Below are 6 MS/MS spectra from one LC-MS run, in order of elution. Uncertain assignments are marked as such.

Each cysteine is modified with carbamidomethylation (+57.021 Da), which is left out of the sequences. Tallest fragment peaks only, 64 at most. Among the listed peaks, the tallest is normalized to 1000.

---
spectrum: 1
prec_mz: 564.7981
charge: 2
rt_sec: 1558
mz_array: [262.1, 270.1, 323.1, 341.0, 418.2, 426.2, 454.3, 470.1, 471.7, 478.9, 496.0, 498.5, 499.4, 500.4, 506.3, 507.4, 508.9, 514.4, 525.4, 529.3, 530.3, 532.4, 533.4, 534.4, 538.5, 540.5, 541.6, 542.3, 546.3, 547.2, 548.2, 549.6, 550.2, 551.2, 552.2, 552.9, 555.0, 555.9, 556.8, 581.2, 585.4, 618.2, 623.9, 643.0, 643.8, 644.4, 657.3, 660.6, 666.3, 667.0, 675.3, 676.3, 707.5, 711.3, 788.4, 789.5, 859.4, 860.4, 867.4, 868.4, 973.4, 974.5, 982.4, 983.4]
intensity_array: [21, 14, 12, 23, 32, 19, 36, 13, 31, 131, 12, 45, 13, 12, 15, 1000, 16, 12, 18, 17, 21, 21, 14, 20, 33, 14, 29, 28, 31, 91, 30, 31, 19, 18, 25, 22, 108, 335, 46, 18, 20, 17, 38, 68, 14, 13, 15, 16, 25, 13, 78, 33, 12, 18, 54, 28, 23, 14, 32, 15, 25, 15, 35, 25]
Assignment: DGPALKEGVDK
Match confidence: 99%
Error: -0.5 ppm; Bond coverage: 9 of 10; Order not fixed by the main ion series: G8-V9
Peaks accounted for:
y(2): 262.1
b(4): 341.0
y(4): 418.2
b(5): 454.3
y(9)^2+: 478.9
y(10)^2+: 507.4
y(5)-NH3: 530.3
y(5): 547.2
y(5) M+1: 548.2
parent-H2O^2+: 555.9
y(6): 675.3
y(6) M+1: 676.3
y(7): 788.4
y(7) M+1: 789.5
y(8): 859.4
y(8) M+1: 860.4
b(9): 867.4
b(9) M+1: 868.4
b(10): 982.4
b(10) M+1: 983.4

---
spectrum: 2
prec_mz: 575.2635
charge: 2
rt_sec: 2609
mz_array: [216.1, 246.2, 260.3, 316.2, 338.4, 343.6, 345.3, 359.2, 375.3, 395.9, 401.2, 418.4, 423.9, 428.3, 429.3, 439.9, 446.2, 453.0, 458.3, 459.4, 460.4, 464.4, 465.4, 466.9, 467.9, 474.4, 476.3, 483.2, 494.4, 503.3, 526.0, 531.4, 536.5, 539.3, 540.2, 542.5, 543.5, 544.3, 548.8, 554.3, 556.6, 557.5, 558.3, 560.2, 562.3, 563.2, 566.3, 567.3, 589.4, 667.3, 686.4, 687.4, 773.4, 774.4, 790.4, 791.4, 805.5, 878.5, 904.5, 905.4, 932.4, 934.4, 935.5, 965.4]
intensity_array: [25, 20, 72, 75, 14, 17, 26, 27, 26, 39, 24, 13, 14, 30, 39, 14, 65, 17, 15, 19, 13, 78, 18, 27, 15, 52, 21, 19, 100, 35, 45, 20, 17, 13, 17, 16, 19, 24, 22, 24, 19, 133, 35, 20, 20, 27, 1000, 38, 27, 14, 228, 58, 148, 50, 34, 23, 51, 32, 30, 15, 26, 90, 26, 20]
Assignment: SGTMSPEDGLR
Match confidence: 99%
Error: -0.6 ppm; Bond coverage: 6 of 10; Order not fixed by the main ion series: S1-G2, E7-D8, G9-R11
Peaks accounted for:
y(3): 345.3
b(4)-H2O: 359.2
b(5)-H2O: 446.2
y(9)-H2O^2+: 494.4
y(9)^2+: 503.3
parent-H2O^2+: 566.3
y(5): 589.4
y(6): 686.4
y(6) M+1: 687.4
y(7): 773.4
y(7) M+1: 774.4
b(8): 805.5
y(8): 904.5
y(8) M+1: 905.4

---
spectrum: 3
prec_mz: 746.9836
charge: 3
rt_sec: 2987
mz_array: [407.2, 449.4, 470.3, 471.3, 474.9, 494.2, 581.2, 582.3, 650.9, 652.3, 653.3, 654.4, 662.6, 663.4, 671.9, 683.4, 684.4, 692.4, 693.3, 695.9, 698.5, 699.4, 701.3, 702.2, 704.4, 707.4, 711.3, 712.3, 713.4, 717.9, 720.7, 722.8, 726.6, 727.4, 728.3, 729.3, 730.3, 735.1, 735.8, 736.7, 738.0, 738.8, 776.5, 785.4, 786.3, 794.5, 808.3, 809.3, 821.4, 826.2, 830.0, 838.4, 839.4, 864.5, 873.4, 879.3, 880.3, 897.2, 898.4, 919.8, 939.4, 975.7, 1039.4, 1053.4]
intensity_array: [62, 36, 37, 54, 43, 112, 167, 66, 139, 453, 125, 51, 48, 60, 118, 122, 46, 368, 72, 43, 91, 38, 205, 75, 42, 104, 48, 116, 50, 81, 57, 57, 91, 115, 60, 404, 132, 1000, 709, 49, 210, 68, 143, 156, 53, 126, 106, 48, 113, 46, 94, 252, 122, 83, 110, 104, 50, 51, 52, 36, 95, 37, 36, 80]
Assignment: ECDNHGIACENTSVASSPYK
Match confidence: 99%
Error: -1.2 ppm; Bond coverage: 9 of 19; Order not fixed by the main ion series: E1-I7, C9-E10, S13-V14, P18-K20
Peaks accounted for:
y(3): 407.2
y(4): 494.2
y(5): 581.2
y(5) M+1: 582.3
b(11)^2+ or y(18)^3+: 650.9
y(6): 652.3
y(6) M+1: 653.3
y(12)^2+: 671.9
b(12)-H2O^2+: 692.4
b(12)^2+: 701.3
y(13)^2+: 707.4
b(13)-H2O^2+: 735.8
b(14)-H2O^2+: 785.4
b(14)^2+: 794.5
b(7)-H2O: 808.3
b(7): 826.2
b(15)^2+: 830.0
y(8): 838.4
y(8) M+1: 839.4
b(16)-H2O^2+: 864.5
b(16)^2+: 873.4
b(8)-H2O: 879.3
b(8): 897.2
y(9): 939.4
b(9)-H2O: 1039.4
y(10): 1053.4

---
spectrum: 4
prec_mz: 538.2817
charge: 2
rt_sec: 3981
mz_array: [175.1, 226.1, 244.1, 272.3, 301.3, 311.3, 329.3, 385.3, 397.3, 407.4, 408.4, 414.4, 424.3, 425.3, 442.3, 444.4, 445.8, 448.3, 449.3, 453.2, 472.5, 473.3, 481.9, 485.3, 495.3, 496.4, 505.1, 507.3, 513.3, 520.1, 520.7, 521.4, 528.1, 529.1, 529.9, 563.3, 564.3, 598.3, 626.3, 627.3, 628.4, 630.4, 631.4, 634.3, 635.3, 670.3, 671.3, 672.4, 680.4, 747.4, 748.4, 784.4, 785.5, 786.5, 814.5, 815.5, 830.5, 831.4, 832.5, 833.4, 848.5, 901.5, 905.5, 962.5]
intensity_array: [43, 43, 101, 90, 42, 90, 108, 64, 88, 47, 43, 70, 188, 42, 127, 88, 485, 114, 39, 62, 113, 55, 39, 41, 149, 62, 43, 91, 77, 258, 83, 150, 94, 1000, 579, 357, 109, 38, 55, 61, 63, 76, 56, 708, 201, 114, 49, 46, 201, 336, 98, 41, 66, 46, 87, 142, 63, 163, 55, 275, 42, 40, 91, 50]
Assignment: LGGTLADCIR
Match confidence: 99%
Error: -0.3 ppm; Bond coverage: 8 of 9; Order not fixed by the main ion series: C8-I9
Peaks accounted for:
y(1): 175.1
a(4): 301.3
b(4)-H2O: 311.3
b(4): 329.3
a(5): 414.4
b(5)-H2O: 424.3
b(5)-H2O M+1: 425.3
b(5): 442.3
y(8)-H2O^2+: 444.4
y(3): 448.3
y(3) M+1: 449.3
y(9)^2+: 481.9
a(6): 485.3
b(6)-H2O: 495.3
b(6)-H2O M+1: 496.4
b(6): 513.3
parent-H2O^2+: 529.1
y(4): 563.3
y(4) M+1: 564.3
b(7): 628.4
y(5): 634.3
y(5) M+1: 635.3
y(6): 747.4
y(6) M+1: 748.4
y(7)-H2O: 830.5
y(7)-NH3: 831.4
y(7)-NH3 M+1: 832.5
y(7): 848.5
b(9): 901.5
y(8): 905.5
y(9): 962.5

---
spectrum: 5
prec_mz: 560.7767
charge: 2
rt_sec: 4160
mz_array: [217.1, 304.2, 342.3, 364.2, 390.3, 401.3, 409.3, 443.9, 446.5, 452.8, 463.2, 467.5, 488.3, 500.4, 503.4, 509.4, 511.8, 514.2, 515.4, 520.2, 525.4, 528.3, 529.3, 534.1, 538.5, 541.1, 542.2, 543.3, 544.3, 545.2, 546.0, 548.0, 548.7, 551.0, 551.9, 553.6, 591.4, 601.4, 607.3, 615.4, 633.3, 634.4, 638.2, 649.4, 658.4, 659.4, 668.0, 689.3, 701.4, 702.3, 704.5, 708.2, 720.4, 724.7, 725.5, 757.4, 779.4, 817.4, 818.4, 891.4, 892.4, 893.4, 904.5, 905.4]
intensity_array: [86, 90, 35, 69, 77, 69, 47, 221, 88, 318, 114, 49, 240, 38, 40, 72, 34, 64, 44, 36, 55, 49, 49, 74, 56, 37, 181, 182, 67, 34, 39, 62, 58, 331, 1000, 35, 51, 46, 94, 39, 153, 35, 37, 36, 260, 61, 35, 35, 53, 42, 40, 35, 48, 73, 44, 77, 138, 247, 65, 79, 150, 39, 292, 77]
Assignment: SESPLPEFSK
Match confidence: 75%
Lower-ranked matches: another sequence or form (25%)
Peaks accounted for:
b(2): 217.1
b(3) or y(5)^2+: 304.2
y(3)-NH3: 364.2
b(4): 401.3
y(8)-H2O^2+: 443.9
y(8)^2+: 452.8
b(5): 514.2
parent-H2O^2+: 551.9
y(5): 607.3
y(6): 720.4
y(7): 817.4
y(7) M+1: 818.4
y(8): 904.5
y(8) M+1: 905.4

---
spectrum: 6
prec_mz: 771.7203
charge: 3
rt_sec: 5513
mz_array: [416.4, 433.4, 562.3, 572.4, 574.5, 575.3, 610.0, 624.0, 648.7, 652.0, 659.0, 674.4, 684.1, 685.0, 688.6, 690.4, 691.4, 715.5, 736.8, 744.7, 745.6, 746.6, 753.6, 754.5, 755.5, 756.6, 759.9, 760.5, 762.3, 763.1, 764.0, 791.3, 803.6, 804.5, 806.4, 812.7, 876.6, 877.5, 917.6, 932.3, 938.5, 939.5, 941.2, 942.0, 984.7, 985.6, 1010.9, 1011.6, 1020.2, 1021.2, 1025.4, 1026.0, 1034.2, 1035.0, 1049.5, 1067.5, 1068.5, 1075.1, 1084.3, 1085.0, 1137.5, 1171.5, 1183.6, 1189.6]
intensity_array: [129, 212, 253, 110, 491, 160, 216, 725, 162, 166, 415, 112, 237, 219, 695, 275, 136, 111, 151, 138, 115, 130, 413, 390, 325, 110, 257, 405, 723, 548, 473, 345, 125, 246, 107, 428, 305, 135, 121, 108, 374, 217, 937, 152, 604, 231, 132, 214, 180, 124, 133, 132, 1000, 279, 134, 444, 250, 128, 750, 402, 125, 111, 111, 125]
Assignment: FVSSNRLPM(+15.99)VVEFTQESAQK
Match confidence: 99%
Error: -3.5 ppm; Bond coverage: 12 of 19; Order not fixed by the main ion series: F1-V2, S3-L7, P8-V10
Peaks accounted for:
y(4): 433.4
y(5): 562.3
b(10)^2+: 574.5
b(11)^2+: 624.0
b(12)^2+: 688.6
y(6): 690.4
b(13)^2+: 762.3
y(7): 791.3
b(7): 804.5
b(14)^2+: 812.7
b(15)^2+: 876.6
y(8): 938.5
y(8) M+1: 939.5
b(16)^2+: 941.2
b(17)^2+: 984.7
b(18)^2+: 1020.2
y(18)^2+: 1034.2
y(9): 1067.5
y(9) M+1: 1068.5
b(19)^2+: 1084.3

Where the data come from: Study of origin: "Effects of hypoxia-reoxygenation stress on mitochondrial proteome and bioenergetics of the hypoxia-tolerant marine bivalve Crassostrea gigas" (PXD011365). Species: Magallana gigas. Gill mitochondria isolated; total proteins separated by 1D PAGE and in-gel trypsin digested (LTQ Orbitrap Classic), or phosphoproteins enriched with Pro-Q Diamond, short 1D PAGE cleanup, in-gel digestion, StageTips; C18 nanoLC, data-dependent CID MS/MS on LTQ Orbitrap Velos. Digested with trypsin. Which fragmentation method? CID. Fragments were measured at unit resolution, so match them within 0.5 m/z.